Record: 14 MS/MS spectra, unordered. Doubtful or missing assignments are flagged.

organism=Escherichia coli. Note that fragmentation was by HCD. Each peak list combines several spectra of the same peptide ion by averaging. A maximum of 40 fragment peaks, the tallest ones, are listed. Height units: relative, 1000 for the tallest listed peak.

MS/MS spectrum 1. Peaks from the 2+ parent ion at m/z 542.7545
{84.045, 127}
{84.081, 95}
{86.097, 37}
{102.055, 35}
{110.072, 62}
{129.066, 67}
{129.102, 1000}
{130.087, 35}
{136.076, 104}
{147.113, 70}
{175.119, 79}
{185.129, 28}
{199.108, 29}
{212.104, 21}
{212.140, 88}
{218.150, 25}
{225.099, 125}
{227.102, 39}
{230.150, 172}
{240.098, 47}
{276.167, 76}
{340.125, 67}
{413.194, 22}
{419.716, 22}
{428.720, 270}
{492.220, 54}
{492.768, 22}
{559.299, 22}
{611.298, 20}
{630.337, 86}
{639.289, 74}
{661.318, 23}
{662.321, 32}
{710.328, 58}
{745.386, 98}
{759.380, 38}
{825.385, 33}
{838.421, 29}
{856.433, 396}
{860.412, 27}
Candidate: SHDPLGSDTR - 0.90
Interpreted peaks: 175.119 = y(1); 276.167 = y(2); 745.386 = y(7); 860.412 = y(8); 225.099 = b(2); 340.125 = b(3); 86.097 = imm L/I; 110.072 = imm H

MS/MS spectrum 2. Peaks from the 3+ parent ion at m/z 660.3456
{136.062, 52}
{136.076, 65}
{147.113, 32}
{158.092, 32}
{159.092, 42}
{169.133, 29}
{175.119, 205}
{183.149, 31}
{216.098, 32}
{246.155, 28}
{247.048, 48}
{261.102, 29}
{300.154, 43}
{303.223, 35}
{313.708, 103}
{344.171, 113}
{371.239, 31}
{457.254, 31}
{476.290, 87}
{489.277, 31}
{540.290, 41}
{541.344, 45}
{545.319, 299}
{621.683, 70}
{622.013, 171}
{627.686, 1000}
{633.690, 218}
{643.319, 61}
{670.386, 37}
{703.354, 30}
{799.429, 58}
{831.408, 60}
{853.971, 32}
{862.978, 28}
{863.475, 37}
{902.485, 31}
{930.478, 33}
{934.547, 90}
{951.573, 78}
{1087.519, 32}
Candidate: RVGGST(ph)YQVPVEVRPVR - 0.85; else RVGGS(ph)TYQVPVEVRPVR - 0.10
Interpreted peaks, assuming the first: 175.119 = y(1); 371.239 = y(3); 313.708 = y(5)²⁺; 951.573 = y(8); 476.290 = y(8)²⁺; 457.254 = b(5); 158.092 = y(1)-NH3; 934.547 = y(8)-NH3; 862.978 = y(16)-H3PO4²⁺; 540.290 = b(6)-H3PO4; 703.354 = b(7)-H3PO4; 831.408 = b(8)-H3PO4; 930.478 = b(9)-H3PO4; 853.971 = b(16)-H3PO4²⁺; 627.686 = parent-H3PO4³⁺; 136.076 = imm Y; 863.475 = y(16)-H3PO4²⁺+i

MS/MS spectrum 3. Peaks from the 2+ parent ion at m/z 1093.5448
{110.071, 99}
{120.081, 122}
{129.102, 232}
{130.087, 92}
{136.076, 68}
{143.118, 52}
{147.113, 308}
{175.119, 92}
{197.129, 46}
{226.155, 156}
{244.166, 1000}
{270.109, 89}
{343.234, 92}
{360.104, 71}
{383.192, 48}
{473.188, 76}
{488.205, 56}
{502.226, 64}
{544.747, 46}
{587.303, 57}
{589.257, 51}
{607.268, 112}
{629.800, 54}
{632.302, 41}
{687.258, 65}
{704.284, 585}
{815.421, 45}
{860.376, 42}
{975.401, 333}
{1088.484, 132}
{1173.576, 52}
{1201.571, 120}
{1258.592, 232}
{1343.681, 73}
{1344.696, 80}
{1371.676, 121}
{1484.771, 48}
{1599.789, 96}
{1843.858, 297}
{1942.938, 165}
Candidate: RSEESN(deam)GVDLLGIIDEDVPK - 0.99
Interpreted peaks: 147.113 = y(1); 244.166 = y(2); 343.234 = y(3); 587.303 = y(5); 815.421 = y(7); 502.226 = b(4); 589.257 = b(5); 704.284 = b(6); 860.376 = b(8); 975.401 = b(9); 1088.484 = b(10); 544.747 = b(10)²⁺; 1201.571 = b(11); 1258.592 = b(12); 629.800 = b(12)²⁺; 1371.676 = b(13); 1484.771 = b(14); 1599.789 = b(15); 1843.858 = b(17); 1942.938 = b(18); 129.102 = y(1)-H2O; 130.087 = y(1)-NH3; 226.155 = y(2)-H2O; 687.258 = b(6)-NH3; 1173.576 = a(11); 1343.681 = a(13); 197.129 = int(VP); 360.104 = int(DED); 473.188 = int(IDED); 1344.696 = a(13)+i

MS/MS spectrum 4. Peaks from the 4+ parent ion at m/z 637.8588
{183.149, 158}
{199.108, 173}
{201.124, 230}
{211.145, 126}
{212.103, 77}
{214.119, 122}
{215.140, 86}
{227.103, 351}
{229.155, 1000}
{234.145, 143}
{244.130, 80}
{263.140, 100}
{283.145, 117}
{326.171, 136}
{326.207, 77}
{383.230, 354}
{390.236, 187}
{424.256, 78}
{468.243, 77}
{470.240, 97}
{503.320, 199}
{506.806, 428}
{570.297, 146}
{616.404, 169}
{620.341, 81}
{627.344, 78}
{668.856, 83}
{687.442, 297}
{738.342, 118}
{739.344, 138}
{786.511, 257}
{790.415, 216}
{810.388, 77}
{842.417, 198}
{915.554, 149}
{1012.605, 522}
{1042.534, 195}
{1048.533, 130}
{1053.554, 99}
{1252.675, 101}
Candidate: SIGGLGTTHFAPIVNAPEVAILGVSK - 0.90
Interpreted peaks: 234.145 = y(2); 390.236 = y(4); 503.320 = y(5); 616.404 = y(6); 687.442 = y(7); 786.511 = y(8); 915.554 = y(9); 1012.605 = y(10); 506.806 = y(10)²⁺; 201.124 = b(2); 1042.534 = b(11); 570.297 = b(12)²⁺; 1252.675 = b(13); 183.149 = int(PI-CO); 199.108 = int(PE-CO); 211.145 = int(PI); 214.119 = int(VN); 227.103 = int(PE); 244.130 = int(GVS); 283.145 = int(NAP); 326.171 = int(PEV); 424.256 = int(PIVN)

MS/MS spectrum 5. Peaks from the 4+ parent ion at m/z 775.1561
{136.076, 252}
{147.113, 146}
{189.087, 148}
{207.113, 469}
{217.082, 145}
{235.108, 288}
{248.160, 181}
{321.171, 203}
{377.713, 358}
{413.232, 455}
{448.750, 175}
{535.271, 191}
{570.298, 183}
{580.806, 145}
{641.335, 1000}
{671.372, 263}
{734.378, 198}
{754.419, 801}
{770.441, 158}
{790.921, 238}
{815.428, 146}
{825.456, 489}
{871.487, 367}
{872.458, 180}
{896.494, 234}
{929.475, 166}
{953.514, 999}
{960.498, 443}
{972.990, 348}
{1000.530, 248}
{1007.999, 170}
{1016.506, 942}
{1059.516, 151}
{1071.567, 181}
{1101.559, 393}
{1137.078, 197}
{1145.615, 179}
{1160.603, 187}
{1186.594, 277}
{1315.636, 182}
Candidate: RLDNAALAAGISSNYINAHGKPQSISAETK - 0.99
Interpreted peaks: 147.113 = y(1); 248.160 = y(2); 535.271 = y(5); 960.498 = y(9); 1145.615 = y(11); 734.378 = y(14)²⁺; 790.921 = y(15)²⁺; 872.458 = y(16)²⁺; 929.475 = y(17)²⁺; 972.990 = y(18)²⁺; 1016.506 = y(19)²⁺; 1101.559 = y(21)²⁺; 1137.078 = y(22)²⁺; 570.298 = b(5); 641.335 = b(6); 321.171 = b(6)²⁺; 754.419 = b(7); 377.713 = b(7)²⁺; 825.456 = b(8); 413.232 = b(8)²⁺; 896.494 = b(9); 448.750 = b(9)²⁺; 953.514 = b(10); 1071.567 = y(10)-NH3; 1007.999 = y(19)-NH3²⁺; 136.076 = imm Y

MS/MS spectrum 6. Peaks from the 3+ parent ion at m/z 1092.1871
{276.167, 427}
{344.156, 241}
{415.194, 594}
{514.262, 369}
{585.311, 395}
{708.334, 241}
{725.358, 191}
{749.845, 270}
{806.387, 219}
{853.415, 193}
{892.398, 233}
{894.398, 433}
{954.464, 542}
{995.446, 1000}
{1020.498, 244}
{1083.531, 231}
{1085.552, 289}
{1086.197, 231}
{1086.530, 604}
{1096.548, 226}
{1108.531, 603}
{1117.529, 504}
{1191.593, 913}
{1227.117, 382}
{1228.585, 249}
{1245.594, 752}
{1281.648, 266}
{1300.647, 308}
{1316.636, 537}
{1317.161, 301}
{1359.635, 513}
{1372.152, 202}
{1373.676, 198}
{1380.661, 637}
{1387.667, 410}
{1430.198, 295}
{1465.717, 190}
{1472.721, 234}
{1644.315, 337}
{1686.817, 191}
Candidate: SGAQ(deam)AVC(cam)FAPDKQQVDVINHLTGEAMTETR - 0.98
Interpreted peaks: 276.167 = y(2); 708.334 = y(6); 894.398 = y(8); 995.446 = y(9); 1108.531 = y(10); 1245.594 = y(11); 1359.635 = y(12); 1472.721 = y(13); 1686.817 = y(15); 1085.552 = y(19)²⁺; 1191.593 = y(21)²⁺; 1227.117 = y(22)²⁺; 1300.647 = y(23)²⁺; 1380.661 = y(24)²⁺; 1430.198 = y(25)²⁺; 1465.717 = y(26)²⁺; 1020.498 = y(27)³⁺; 1372.152 = y(24)-NH3²⁺

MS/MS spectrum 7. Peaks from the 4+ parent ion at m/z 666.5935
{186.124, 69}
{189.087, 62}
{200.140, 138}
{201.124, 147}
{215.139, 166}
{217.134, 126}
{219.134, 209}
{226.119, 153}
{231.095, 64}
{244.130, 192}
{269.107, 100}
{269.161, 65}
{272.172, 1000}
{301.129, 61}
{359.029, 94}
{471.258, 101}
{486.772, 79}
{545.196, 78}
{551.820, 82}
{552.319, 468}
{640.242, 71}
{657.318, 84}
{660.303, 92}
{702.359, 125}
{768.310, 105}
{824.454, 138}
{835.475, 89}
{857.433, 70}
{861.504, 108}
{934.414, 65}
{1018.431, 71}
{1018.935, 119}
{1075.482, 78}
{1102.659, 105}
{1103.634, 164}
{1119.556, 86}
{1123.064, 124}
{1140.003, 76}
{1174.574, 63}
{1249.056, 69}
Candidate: SLDEGQKVSFTIESGAKGPAAGNVTSL - 0.60
Interpreted peaks: 219.134 = y(2); 201.124 = b(2); 857.433 = b(8); 1123.064 = b(23)²⁺

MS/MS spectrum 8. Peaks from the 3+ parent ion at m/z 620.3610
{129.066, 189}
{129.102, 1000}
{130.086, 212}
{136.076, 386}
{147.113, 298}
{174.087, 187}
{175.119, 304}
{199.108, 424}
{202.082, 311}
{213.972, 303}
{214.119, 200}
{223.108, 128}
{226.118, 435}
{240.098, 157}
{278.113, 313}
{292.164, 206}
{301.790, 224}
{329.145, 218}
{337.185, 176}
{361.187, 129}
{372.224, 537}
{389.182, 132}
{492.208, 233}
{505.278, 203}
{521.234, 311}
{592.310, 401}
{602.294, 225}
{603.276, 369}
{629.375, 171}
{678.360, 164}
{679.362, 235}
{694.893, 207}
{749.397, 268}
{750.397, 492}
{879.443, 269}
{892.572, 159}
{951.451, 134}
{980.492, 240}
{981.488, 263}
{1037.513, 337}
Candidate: RKPVVLQAHLDMVPQK - 0.90
Interpreted peaks: 147.113 = y(1); 372.224 = y(3); 892.572 = b(8); 629.375 = b(11)²⁺; 694.893 = b(12)²⁺; 129.102 = y(1)-H2O; 130.086 = y(1)-NH3

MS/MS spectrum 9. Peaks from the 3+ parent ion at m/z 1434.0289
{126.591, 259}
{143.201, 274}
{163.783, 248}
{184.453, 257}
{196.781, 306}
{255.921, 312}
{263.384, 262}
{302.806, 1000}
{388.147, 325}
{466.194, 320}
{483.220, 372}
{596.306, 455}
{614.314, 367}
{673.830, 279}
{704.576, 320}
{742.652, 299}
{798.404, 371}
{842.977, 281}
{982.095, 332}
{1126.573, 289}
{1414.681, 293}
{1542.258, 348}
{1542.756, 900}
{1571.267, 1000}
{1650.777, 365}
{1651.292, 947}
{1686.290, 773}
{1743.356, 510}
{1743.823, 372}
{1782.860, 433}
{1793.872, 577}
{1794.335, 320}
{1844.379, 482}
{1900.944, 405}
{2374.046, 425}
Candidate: SENGLLTTIAC(cam)GPTGEVNYALEGAVFMAGASIQWLRDEMK - 0.60
Interpreted peaks: 1782.860 = y(15); 1126.573 = y(20)²⁺; 1414.681 = y(25)²⁺; 1542.258 = y(28)²⁺; 1650.777 = y(30)²⁺; 1686.290 = y(31)²⁺; 388.147 = b(4); 614.314 = b(6); 483.220 = b(5)-H2O; 596.306 = b(6)-H2O; 798.404 = b(8)-H2O; 1542.756 = y(28)²⁺+i; 1651.292 = y(30)²⁺+i

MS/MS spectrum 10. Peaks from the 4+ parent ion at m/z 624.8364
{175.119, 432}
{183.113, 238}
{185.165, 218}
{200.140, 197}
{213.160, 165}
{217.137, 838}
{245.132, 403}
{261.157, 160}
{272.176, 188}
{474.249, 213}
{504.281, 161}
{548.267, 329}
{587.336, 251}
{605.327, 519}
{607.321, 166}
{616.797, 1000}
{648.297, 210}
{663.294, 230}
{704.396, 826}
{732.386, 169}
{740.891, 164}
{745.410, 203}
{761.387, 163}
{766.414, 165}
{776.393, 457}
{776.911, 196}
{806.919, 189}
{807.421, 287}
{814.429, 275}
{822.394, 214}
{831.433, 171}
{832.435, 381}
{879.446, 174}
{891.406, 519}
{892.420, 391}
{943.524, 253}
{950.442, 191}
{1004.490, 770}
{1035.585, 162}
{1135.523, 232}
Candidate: RMVSLTGSIATGEHIISHTASSIK - 0.90
Interpreted peaks: 943.524 = y(9); 740.891 = y(14)²⁺; 474.249 = b(4); 587.336 = b(5); 745.410 = b(7); 832.435 = b(8); 732.386 = y(14)-NH3²⁺; 814.429 = b(8)-H2O

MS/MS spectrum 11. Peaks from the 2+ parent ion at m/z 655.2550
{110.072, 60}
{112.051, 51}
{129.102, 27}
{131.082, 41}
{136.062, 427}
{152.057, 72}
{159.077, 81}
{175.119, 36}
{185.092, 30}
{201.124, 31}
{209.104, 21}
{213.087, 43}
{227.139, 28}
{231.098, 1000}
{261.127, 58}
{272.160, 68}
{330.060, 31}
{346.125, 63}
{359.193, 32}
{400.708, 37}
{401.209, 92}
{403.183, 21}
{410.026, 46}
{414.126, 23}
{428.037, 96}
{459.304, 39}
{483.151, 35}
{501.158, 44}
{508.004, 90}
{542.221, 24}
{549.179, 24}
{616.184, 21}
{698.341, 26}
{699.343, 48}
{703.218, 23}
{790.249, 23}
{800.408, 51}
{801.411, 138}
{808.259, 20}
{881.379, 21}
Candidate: SALSSDSGDGSDPD - 0.90
Interpreted peaks: 231.098 = y(2); 346.125 = y(3); 159.077 = b(2); 272.160 = b(3); 359.193 = b(4); 213.087 = y(2)-H2O; 131.082 = a(2); 201.124 = int(LS); 403.183 = int(LSSD)

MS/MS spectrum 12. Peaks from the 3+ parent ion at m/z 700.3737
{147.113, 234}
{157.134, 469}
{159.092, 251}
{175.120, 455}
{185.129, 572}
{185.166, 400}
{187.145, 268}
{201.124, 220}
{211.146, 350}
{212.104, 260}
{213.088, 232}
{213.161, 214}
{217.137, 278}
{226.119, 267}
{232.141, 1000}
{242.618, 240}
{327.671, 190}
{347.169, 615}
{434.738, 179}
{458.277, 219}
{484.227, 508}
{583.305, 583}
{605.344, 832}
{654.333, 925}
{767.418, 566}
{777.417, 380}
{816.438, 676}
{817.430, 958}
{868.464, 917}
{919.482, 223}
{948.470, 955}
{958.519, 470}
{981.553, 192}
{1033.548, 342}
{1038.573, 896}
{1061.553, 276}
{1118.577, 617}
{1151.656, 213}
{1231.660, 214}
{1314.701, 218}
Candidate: RSTIFPN(deam)MIGLTIAVHN(deam)GR - 0.99
Interpreted peaks: 175.120 = y(1); 232.141 = y(2); 347.169 = y(3); 484.227 = y(4); 242.618 = y(4)²⁺; 583.305 = y(5); 654.333 = y(6); 327.671 = y(6)²⁺; 767.418 = y(7); 868.464 = y(8); 434.738 = y(8)²⁺; 981.553 = y(9); 1038.573 = y(10); 1151.656 = y(11); 458.277 = b(4); 605.344 = b(5); 817.430 = b(7); 948.470 = b(8); 1061.553 = b(9); 1118.577 = b(10); 1231.660 = b(11); 919.482 = y(17)-H2O²⁺; 1314.701 = b(12)-H2O; 1033.548 = a(9); 157.134 = int(IA-CO); 185.129 = int(IA); 213.088 = int(PN(deam))

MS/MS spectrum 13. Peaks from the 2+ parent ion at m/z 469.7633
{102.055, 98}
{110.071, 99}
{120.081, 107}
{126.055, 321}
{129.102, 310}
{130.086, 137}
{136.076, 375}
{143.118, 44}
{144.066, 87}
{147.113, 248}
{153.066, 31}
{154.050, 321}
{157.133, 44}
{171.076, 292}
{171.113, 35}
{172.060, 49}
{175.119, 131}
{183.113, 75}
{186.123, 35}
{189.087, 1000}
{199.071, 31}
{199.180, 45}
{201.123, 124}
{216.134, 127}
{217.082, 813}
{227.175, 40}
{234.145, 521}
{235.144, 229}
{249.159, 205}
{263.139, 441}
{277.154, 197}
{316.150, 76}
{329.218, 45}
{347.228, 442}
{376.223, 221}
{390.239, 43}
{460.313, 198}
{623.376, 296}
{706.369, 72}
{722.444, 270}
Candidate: SEVYILSK - 0.99
Interpreted peaks: 147.113 = y(1); 234.145 = y(2); 347.228 = y(3); 460.313 = y(4); 623.376 = y(5); 722.444 = y(6); 217.082 = b(2); 316.150 = b(3); 129.102 = y(1)-H2O; 130.086 = y(1)-NH3; 216.134 = y(2)-H2O; 329.218 = y(3)-H2O; 199.071 = b(2)-H2O; 189.087 = a(2); 183.113 = int(LS-H2O); 199.180 = int(IL-CO); 201.123 = int(LS); 227.175 = int(IL); 235.144 = int(VY-CO); 249.159 = int(YI-CO); 263.139 = int(VY); 277.154 = int(YI); 376.223 = int(VYI); 390.239 = int(YIL); 102.055 = imm E; 136.076 = imm Y

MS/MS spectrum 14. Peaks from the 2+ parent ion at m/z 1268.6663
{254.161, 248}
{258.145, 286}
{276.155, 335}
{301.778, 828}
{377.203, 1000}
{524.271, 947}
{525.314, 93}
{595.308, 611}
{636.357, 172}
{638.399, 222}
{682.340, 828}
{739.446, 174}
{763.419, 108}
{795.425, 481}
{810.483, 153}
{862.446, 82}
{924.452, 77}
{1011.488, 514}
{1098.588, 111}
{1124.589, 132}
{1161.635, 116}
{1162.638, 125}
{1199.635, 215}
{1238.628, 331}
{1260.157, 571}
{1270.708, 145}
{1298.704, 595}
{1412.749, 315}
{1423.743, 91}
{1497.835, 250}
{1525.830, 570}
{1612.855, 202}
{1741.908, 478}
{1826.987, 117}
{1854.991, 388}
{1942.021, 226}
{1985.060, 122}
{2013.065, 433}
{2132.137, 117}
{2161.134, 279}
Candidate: RPSLALTANSSTVNISELSAFTEK - 0.99
Interpreted peaks: 276.155 = y(2); 377.203 = y(3); 524.271 = y(4); 595.308 = y(5); 682.340 = y(6); 795.425 = y(7); 1124.589 = y(10); 1238.628 = y(11); 254.161 = b(2); 525.314 = b(5); 638.399 = b(6); 739.446 = b(7); 810.483 = b(8); 1098.588 = b(11); 1199.635 = b(12); 1298.704 = b(13); 1412.749 = b(14); 1525.830 = b(15); 763.419 = b(15)²⁺; 1612.855 = b(16); 1741.908 = b(17); 1854.991 = b(18); 1942.021 = b(19); 2013.065 = b(20); 258.145 = y(2)-H2O; 862.446 = b(17)-H2O²⁺; 1270.708 = a(13); 1497.835 = a(15); 1826.987 = a(18); 1985.060 = a(20); 1260.157 = parent-NH3²⁺